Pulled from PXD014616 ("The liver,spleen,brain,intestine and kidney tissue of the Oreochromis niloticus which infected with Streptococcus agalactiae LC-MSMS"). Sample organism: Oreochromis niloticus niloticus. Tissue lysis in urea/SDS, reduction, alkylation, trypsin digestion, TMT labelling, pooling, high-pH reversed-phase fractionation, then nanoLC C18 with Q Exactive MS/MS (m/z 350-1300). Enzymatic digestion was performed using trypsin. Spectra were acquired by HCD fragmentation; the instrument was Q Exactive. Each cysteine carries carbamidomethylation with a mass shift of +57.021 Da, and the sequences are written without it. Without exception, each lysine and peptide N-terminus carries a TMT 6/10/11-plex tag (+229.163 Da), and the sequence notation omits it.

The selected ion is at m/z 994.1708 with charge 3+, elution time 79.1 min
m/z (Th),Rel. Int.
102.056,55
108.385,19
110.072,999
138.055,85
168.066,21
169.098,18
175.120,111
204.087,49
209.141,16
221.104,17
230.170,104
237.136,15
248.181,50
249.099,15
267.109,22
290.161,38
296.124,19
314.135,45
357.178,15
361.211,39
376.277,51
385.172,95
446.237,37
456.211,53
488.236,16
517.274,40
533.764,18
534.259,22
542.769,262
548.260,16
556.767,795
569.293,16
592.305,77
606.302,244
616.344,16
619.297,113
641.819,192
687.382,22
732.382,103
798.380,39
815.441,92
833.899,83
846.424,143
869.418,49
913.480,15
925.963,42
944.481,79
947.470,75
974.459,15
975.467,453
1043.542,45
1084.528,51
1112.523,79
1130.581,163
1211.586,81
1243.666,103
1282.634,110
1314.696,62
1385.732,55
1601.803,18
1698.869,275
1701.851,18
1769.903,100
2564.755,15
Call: MEEINEHVAPSEAALSVEQAVAAAER
Posterior probability: 99%
Modified residues: only the fixed ones | Monoisotopic mass: 2979.4811 Da | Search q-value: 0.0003 | Taxon: Oreochromis niloticus | Measured neutral mass: 2979.491 Da
Ions assigned:
175.120,y1
446.237,y4
517.274,y5
616.344,y6
687.382,y7
815.441,y8
944.481,y9
1043.542,y10
1130.581,y11
1243.666,y12
1314.696,y13
1385.732,y14
1601.803,y16
1698.869,y17
1769.903,y18
361.211,b1
619.297,b3
732.382,b4
846.424,b5
975.467,b6
1112.523,b7
556.767,b7 2+
1211.586,b8
606.302,b8 2+
1282.634,b9
641.819,b9 2+
798.380,b12 2+
833.899,b13 2+
869.418,b14 2+
925.963,b15 2+
548.260,b7-NH3 2+
947.470,a6
1084.528,a7
169.098,internal AP
209.141,internal HV-CO
237.136,internal HV
249.099,internal EH-H2O
267.109,internal EH
296.124,internal PSE-H2O
314.135,internal PSE
357.178,internal EIN
385.172,internal APSE
456.211,internal PSEAA
569.293,internal PSEAAL
102.056,immonium E
110.072,immonium H
230.170,whole tag